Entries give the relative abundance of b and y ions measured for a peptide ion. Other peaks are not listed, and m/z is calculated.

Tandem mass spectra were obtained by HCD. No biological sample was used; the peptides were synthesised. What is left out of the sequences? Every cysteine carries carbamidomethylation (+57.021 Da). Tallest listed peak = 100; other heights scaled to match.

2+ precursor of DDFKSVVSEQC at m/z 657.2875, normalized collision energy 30
(179.048, 100) [y1]
(231.061, 6) [b2]
(307.107, 45) [y2]
(378.130, 8) [b3]
(436.150, 4) [y3]
(506.225, 6) [b4]
(523.182, 19) [y4]
(593.257, 8) [b5]
(622.250, 6) [y5]
(692.325, 21) [b6]
(791.393, 29) [b7]
(808.351, 2) [y7]
(878.425, 8) [b8]
(936.445, 7) [y8]
(1007.468, 7) [b9]
(1083.514, 2) [y9]
(1135.527, 8) [b10]

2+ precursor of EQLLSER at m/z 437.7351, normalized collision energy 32
(175.119, 39) [y1]
(258.108, 16) [b2]
(304.162, 12) [y2]
(371.193, 3) [b3]
(391.194, 100) [y3]
(504.278, 85) [y4]
(617.362, 87) [y5]
(745.420, 3) [y6]

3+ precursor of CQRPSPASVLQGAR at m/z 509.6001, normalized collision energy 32
(175.119, 11) [y1]
(216.122, 2) [y4²⁺]
(246.156, 1) [y2]
(272.664, 8) [y5²⁺]
(289.096, 1) [b2]
(303.178, 33) [y3]
(315.145, 9) [b5²⁺]
(363.671, 7) [b6²⁺]
(399.190, 16) [b7²⁺]
(431.236, 71) [y4]
(442.706, 18) [b8²⁺]
(445.198, 9) [b3]
(449.759, 4) [y9²⁺]
(492.240, 4) [b9²⁺]
(544.320, 100) [y5]
(619.852, 7) [y12²⁺]
(629.282, 36) [b5]
(643.389, 22) [y6]
(730.421, 51) [y7]
(797.372, 21) [b7]
(801.458, 13) [y8]
(884.404, 38) [b8]
(898.510, 4) [y9]
(983.473, 21) [b9]
(1096.557, 4) [b10]

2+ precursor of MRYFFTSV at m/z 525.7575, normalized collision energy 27
(118.086, 35) [y1]
(205.118, 100) [y2]
(288.149, 7) [b2]
(306.166, 12) [y3]
(373.178, 2) [b5²⁺]
(423.702, 8) [b6²⁺]
(451.212, 2) [b3]
(453.234, 5) [y4]
(467.218, 4) [b7²⁺]
(598.281, 24) [b4]
(745.349, 65) [b5]
(846.397, 99) [b6]
(933.429, 60) [b7]

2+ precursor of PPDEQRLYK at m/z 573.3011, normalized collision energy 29
(147.113, 49) [y1]
(310.176, 57) [y2]
(362.175, 17) [b6²⁺]
(418.717, 16) [b7²⁺]
(423.260, 10) [y3]
(500.248, 11) [b8²⁺]
(723.342, 53) [b6]
(836.426, 100) [b7]
(999.489, 68) [b8]

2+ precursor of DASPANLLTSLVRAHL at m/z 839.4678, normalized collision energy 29
(132.102, 3) [y1]
(187.071, 6) [b2]
(269.161, 12) [y2]
(274.103, 6) [b3]
(340.198, 3) [y3]
(442.193, 6) [b5]
(496.299, 18) [y4]
(556.236, 6) [b6]
(595.367, 12) [y5]
(618.875, 6) [y11²⁺]
(669.320, 18) [b7]
(702.920, 100) [y13²⁺]
(708.452, 12) [y6]
(746.436, 24) [y14²⁺]
(773.920, 18) [b15²⁺]
(781.954, 15) [y15²⁺]
(795.484, 24) [y7]
(896.531, 52) [y8]
(1009.615, 48) [y9]
(1122.699, 15) [y10]
(1236.742, 9) [y11]
(1307.779, 3) [y12]
(1404.832, 6) [y13]
(1409.775, 6) [b14]

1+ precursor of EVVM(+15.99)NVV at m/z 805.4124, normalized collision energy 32
(229.118, 86) [b2]
(328.187, 98) [b3]
(475.222, 88) [b4]
(478.233, 51) [y4]
(577.301, 13) [y5]
(589.265, 100) [b5]
(688.333, 60) [b6]

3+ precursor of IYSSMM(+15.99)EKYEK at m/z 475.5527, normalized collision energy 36
(147.113, 100) [y1]
(276.155, 31) [y2]
(277.155, 27) [b2]
(422.199, 20) [y6²⁺]
(439.219, 90) [y3]
(487.720, 40) [y7²⁺]
(531.236, 30) [y8²⁺]
(567.314, 56) [y4]
(574.752, 34) [y9²⁺]
(575.251, 17) [b9²⁺]
(696.356, 74) [y5]
(843.392, 57) [y6]
(974.432, 26) [y7]
(1061.464, 28) [y8]
(1148.496, 14) [y9]